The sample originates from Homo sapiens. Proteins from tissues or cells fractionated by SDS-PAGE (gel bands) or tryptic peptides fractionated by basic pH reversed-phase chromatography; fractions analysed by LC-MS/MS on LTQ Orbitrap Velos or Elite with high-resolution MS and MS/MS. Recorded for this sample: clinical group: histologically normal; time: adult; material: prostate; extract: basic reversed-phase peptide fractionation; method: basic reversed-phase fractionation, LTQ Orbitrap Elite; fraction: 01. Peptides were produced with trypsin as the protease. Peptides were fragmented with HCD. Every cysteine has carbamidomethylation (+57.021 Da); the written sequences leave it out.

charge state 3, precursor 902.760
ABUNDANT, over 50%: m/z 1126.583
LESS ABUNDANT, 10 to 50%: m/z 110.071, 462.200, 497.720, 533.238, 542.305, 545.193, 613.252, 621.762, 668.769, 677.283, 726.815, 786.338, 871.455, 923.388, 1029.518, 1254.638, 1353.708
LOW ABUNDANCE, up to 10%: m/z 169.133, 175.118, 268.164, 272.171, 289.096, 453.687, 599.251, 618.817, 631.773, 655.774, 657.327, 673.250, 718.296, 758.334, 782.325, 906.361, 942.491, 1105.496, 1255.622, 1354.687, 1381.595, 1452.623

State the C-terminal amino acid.
Arginine, symbol R.

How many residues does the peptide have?
The peptide is 25 residues long.

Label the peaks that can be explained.
110.07 Imm-H
175.12 y_1
272.17 y_2
289.10 int CQ
453.69 b_8-NH3(2+)
462.20 b_8(2+)
497.72 b_9(2+)
533.24 b_10(2+)
542.31 y_5
545.19 b_4
613.25 b_11(2+)
618.82 y_12-H2O(2+)
657.33 y_6
668.77 b_12-NH3(2+)
673.25 b_6
677.28 b_12(2+)
718.30 b_13-NH3(2+)
726.82 b_13(2+)
782.33 b_14-NH3(2+)
786.34 b_7
871.46 y_8
906.36 b_8-NH3
923.39 b_8
942.49 y_9
1029.52 y_10
1126.58 y_11
1254.64 y_12
1353.71 y_13
1452.62 b_13

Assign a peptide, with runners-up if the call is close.
[+43.0058]-RDDDGALHAACQVQPSATLDAAQPR - almost certain

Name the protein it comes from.
Extracellular superoxide dismutase [Cu-Zn] (SOD3, P08294), residues 53 to 77.

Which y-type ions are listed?
y1, y2, y5, y6, y8, y9, y10, y11, y12 and y13.